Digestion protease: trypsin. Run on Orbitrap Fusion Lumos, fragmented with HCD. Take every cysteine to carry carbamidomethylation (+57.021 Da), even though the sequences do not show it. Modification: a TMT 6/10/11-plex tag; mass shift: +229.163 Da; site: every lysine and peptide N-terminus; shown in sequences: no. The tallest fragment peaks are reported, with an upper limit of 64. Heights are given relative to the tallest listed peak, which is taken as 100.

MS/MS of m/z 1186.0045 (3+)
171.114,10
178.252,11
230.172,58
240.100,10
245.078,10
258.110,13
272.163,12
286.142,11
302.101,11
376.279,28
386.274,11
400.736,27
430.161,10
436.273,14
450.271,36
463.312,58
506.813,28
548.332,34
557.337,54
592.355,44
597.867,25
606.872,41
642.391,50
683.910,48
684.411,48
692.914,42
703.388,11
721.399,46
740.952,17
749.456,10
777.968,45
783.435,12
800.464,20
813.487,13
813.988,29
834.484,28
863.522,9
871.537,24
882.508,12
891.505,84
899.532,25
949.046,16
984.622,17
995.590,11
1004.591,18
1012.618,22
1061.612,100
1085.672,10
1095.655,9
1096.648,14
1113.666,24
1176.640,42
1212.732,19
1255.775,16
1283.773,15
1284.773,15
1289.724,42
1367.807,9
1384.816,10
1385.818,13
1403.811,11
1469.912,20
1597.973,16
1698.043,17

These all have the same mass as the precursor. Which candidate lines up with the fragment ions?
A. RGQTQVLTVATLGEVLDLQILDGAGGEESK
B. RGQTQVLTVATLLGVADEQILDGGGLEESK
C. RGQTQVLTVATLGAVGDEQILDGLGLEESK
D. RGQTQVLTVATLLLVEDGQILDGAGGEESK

Option: C; peptide: RGQTQVLTVATLGAVGDEQILDGLGLEESK. Matched b and y ions per candidate: 21 for A, 22 for B, 29 for C and 20 for D.

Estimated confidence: almost certain, 99%
Annotated peaks: 171.11 [internal-VA], 230.17 [tag ion], 240.10 [internal-EQ-H2O], 245.08 [internal-DE], 258.11 [internal-EQ], 272.16 [internal-TVA], 286.14 [internal-LDG], 302.10 [internal-GDE], 376.28 [y1], 386.27 [b1], 400.74 [b5 2+], 430.16 [internal-GDEQ], 450.27 [b6 2+], 463.31 [y2], 506.81 [b7 2+], 548.33 [b8-H2O 2+], 557.34 [b8 2+], 592.36 [y3], 597.87 [b9-H2O 2+], 606.87 [b9 2+], 642.39 [b10 2+], 683.91 [b11-H2O 2+], 684.41 [b11-H2O 2+ isotope], 692.91 [b11 2+], 703.39 [y4-H2O], 721.40 [y4], 749.46 [b12 2+], 777.97 [b13 2+], 783.44 [b5-NH3], 800.46 [b5], 813.49 [b14 2+], 834.48 [y5], 871.54 [a6], 882.51 [b6-NH3], 891.51 [y6], 899.53 [b6], 949.05 [b17 2+], 984.62 [a7], 995.59 [b7-NH3], 1004.59 [y7], 1012.62 [b7], 1061.61 [y8], 1085.67 [a8], 1095.66 [b8-H2O], 1096.65 [b8-NH3], 1113.67 [b8], 1176.64 [y9], 1212.73 [b9], 1255.78 [a10], 1283.77 [b10], 1284.77 [b10 isotope], 1289.72 [y10], 1367.81 [b11-NH3], 1384.82 [b11], 1385.82 [b11 isotope]